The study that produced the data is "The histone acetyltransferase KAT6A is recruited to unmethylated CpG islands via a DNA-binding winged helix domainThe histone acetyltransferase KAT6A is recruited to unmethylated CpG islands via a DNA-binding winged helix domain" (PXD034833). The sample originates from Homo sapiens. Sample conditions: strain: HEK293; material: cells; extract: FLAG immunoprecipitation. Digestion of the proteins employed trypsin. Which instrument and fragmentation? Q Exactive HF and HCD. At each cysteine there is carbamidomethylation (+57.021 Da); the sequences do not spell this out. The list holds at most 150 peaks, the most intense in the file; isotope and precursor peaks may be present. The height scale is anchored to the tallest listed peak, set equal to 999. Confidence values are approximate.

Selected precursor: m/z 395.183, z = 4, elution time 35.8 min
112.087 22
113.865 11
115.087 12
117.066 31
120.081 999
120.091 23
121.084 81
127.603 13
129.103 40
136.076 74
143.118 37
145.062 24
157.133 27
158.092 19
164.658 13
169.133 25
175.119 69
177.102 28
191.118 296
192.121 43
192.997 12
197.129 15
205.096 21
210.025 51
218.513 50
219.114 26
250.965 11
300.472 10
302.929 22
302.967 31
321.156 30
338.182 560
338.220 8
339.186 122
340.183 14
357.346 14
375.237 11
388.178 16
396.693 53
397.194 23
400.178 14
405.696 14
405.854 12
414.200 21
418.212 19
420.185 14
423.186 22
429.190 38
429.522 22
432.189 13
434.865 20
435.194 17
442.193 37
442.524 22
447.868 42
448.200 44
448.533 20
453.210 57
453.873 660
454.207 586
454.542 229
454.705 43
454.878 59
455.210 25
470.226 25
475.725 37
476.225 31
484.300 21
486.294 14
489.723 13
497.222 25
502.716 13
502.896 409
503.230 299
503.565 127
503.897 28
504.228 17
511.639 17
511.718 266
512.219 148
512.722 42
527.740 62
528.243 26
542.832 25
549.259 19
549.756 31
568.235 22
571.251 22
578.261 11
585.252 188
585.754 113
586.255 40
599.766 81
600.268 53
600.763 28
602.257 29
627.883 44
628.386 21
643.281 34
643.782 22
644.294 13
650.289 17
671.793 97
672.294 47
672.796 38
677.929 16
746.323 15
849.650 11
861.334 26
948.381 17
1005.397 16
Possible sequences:
* AFGSGYRRDDDYR - 0.99
PTMs: none
Formula: C67H96N22O23
Explained intensity: 70%
Bonds covered: 9 of 12
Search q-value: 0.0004
From protein: Eukaryotic translation initiation factor 4B (EIF4B, P23588)
Location: 280-292
Organism: Homo sapiens
Order not fixed by the main ion series: Y6-D9
Peak labels:
* 112.087 = imm(R-NH3)
* 117.066 = internal-GS-CO
* 120.081 = imm(F)
* 121.084 = imm(F) isotope
* 136.076 = imm(Y)
* 145.062 = internal-GS
* 158.092 = y1-NH3
* 175.119 = y1
* 177.102 = internal-FG-CO
* 191.118 = a2
* 192.121 = a2 isotope
* 205.096 = internal-FG
* 219.114 = b2
* 321.156 = y2-NH3
* 338.182 = y2
* 339.186 = y2 isotope
* 405.854 = y9^3+
* 420.185 = b5
* 434.865 = y10^3+
* 435.194 = y3-H2O
* 453.210 = y3
* 453.873 = y11^3+
* 454.207 = y11^3+ isotope
* 454.542 = y11^3+ 2nd isotope
* 454.878 = y11^3+ 3rd isotope
* 489.723 = y7-NH3^2+
* 502.896 = y12^3+
* 503.230 = y12^3+ isotope
* 503.565 = y12^3+ 2nd isotope
* 503.897 = y12^3+ 3rd isotope
* 568.235 = y4
* 571.251 = y8-NH3^2+
* 599.766 = y9-NH3^2+
* 600.268 = y9-NH3^2+ isotope
* 643.281 = y10-NH3^2+
* 643.782 = y10-NH3^2+ isotope
* 671.793 = y11-NH3^2+
* 672.294 = y11-NH3^2+ isotope
* 672.796 = y11-NH3^2+ 2nd isotope